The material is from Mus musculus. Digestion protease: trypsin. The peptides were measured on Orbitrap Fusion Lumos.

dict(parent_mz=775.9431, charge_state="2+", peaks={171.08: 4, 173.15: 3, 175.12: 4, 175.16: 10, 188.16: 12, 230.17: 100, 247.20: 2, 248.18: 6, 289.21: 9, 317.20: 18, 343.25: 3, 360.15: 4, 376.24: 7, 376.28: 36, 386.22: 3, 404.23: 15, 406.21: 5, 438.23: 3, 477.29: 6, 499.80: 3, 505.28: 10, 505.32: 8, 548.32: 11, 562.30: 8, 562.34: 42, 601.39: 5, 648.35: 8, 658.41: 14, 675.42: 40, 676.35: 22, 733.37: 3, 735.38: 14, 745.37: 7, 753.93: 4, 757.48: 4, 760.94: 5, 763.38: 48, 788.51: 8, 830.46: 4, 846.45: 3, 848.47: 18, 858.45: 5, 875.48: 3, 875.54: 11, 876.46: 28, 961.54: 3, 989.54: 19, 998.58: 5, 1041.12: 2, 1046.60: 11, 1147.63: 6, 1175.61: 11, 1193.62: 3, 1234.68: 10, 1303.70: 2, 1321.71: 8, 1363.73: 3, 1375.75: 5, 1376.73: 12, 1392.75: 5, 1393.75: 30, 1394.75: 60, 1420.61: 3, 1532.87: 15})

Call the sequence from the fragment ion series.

The precursor, m/z 775.9431 with charge state 2+, has neutral mass 1549.872 Da.

The y ions, taken from the C-terminus, build up from water plus a proton (19.018):
y1 376.28: +357.26 = K(+229.16)
y2 505.32: +129.04 = E
y3 562.34: +57.02 = G
y4 675.42: +113.08 = L/I
y5 788.51: +113.09 = L/I
y6 875.54: +87.03 = S
y8 1046.60: +171.06 = a gap, perhaps G + N
y10 1234.68: +188.08 = a gap, perhaps G + M, or S + T
Step from the last y ion to MH+: 316.20 = S with the terminal +229.16

The b ions, taken from the N-terminus, build up from a proton (1.007):
b1 317.20: +316.19 = S with the terminal +229.16
b2 404.23: +87.03 = S
b3 505.28: +101.05 = T
b4 562.30: +57.02 = G
b5 676.35: +114.05 = N
b6 763.38: +87.03 = S
b7 876.46: +113.08 = L/I
b8 989.54: +113.08 = L/I
b? 1175.61: +186.07 = a gap, perhaps W, or A + D, or E + G
Last b ion to MH+ minus water: 357.26 = K(+229.16)

For the matched peptide, [TMT6plex]-SSTGNSILGEK[TMT6plex], the calculated mass is 1549.872 Da. The masses do not tell L from I, so that choice is not read from the ladders.

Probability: 99%
Peak annotations: 376.28 = y1, 505.32 = y2, 562.34 = y3, 675.42 = y4, 788.51 = y5, 875.54 = y6, 1046.60 = y8, 1234.68 = y10, 317.20 = b1, 404.23 = b2, 505.28 = b3, 562.30 = b4, 676.35 = b5, 763.38 = b6, 876.46 = b7, 989.54 = b8, 1175.61 = b10, 386.22 = b2-H2O, 745.37 = b6-H2O, 858.45 = b7-H2O, 289.21 = a1, 376.24 = a2, 477.29 = a3, 648.35 = a5, 735.38 = a6, 848.47 = a7, 961.54 = a8, 360.15 = internal-STGN, 230.17 = tag ion